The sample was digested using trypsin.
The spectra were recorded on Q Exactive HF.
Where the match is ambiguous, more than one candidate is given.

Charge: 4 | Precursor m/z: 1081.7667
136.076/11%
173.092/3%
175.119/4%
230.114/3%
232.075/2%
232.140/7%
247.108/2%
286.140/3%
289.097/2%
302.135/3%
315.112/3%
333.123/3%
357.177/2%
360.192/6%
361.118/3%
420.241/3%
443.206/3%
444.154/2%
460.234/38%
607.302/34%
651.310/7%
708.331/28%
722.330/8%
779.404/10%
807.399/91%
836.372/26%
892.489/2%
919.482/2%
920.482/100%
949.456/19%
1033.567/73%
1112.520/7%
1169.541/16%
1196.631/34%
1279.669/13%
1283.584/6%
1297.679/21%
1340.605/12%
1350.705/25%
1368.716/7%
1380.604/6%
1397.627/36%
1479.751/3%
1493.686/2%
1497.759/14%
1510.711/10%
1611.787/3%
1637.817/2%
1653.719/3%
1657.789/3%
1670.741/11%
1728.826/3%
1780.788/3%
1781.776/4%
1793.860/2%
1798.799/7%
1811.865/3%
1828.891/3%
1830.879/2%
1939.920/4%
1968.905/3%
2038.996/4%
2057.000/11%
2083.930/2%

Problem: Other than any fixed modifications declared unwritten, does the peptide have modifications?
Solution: Yes, specifically a TMTpro tag on the N-terminus, carbamidomethylation on C2, carbamidomethylation on C12 and carbamidomethylation on C23.

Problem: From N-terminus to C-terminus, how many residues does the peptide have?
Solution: Length: 37 residues.

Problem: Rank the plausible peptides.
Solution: (tmtpro)-DC(cam)AGVILYTAEC(cam)ATQVALDGIQC(cam)LGGNGYINDFPMGR
P(correct): 99%

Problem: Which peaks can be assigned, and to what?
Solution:
920.482	b6
807.399	b5
1033.567	b7
460.234	y4
1397.627	y13
607.302	y5
1196.631	b8
708.331	b4
836.372	y7
1350.705	b10-H2O
1297.679	b9
949.456	y8
1169.541	y10
1497.759	b11
1279.669	b9-H2O
1340.605	y12
2057.000	b16
136.076	Y immonium
1670.741	y15
1510.711	y14
779.404	a5
722.330	y6
1798.799	y16
232.140	y2
1368.716	b10
651.310	b3
1112.520	y9
1283.584	y11
1380.604	y13-NH3
2038.996	b16-H2O
1781.776	y16-NH3
1939.920	b15-H2O
175.119	y1
1479.751	b11-H2O
443.206	y4-NH3
230.114	internal-TQ
315.112	internal-C(cam)AT-H2O
1811.865	b14-H2O
1780.788	y16-H2O
1657.789	b12
1968.905	y18
420.241	b1
173.092	internal-TA
333.123	internal-C(cam)AT
1728.826	b13
286.140	internal-LDG
1653.719	y15-NH3
361.118	internal-AEC(cam)
302.135	internal-TAE
892.489	a6
1493.686	y14-NH3
357.177	internal-ALDG
232.075	internal-C(cam)A
289.097	internal-QC(cam)
2083.930	y19

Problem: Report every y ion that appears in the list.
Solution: y1, y2, y4, y5, y6, y7, y8, y9, y10, y11, y12, y13, y14, y15, y16, y18 and y19.